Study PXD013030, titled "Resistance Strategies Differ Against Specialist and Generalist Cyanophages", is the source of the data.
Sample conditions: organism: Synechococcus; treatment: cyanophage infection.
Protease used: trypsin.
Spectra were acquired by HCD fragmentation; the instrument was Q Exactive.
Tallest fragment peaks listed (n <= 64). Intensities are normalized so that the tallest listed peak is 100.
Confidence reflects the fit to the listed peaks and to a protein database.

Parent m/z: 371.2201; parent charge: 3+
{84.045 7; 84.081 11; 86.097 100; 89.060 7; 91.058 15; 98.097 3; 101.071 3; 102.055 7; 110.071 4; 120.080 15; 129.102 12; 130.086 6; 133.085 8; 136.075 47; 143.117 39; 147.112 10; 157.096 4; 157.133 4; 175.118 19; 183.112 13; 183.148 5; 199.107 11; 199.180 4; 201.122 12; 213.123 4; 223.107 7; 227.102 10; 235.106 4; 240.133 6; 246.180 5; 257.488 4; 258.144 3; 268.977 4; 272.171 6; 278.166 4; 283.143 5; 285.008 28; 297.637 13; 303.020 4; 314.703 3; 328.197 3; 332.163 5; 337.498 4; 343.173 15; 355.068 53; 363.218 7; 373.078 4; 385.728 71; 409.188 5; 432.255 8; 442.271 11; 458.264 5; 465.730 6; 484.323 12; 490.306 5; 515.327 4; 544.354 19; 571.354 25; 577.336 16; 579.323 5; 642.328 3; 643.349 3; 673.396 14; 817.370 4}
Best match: EVIPEALK[Carbamidomethyl]R [65%]; else another sequence or form [35%]
Peak labels:
* 175.118 = y1
* 544.354 = y4
* 673.396 = y5
* 385.728 = y6++
* 257.488 = y6+++
* 442.271 = y7++
* 328.197 = y5-H2O++
* 102.055 = a1
* 201.122 = a2
* 84.045 = imm(E-H2O)
* 86.097 = imm(L/I)